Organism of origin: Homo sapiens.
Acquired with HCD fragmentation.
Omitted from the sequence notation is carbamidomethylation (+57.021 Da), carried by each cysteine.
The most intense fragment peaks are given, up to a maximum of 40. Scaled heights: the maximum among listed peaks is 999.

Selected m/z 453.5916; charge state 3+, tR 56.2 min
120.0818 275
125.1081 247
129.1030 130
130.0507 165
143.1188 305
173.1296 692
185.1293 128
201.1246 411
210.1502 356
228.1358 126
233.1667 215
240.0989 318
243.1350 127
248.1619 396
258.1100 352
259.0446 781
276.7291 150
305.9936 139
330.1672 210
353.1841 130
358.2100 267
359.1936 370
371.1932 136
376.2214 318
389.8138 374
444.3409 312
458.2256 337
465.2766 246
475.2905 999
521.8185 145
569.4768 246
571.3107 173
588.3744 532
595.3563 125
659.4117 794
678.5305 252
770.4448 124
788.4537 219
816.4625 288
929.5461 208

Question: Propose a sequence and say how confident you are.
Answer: SLEQLEALVQTK - 99%

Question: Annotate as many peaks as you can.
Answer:
  129.1030 y1-H2O
  173.1296 a2
  185.1293 int(AL)
  201.1246 b2
  228.1358 int(VQ)
  240.0989 int(EQ-H2O)
  243.1350 int(LE)
  248.1619 y2
  258.1100 int(EQ)
  330.1672 b3
  353.1841 int(LEQ-H2O)
  358.2100 y3-H2O
  359.1936 y3-NH3
  371.1932 int(LEQ)
  376.2214 y3
  458.2256 b4
  475.2905 y4
  571.3107 b5
  588.3744 y5
  659.4117 y6
  770.4448 y7-H2O
  788.4537 y7

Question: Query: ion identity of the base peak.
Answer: What appears at m/z 475.2905 is y4, namely the last 4 residues (VQTK), charge 1+.

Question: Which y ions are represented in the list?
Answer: y2, y3, y4, y5, y6 and y7.

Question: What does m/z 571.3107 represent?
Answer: m/z 571.3107 represents b5, namely the first 5 residues (SLEQL), charge 1+.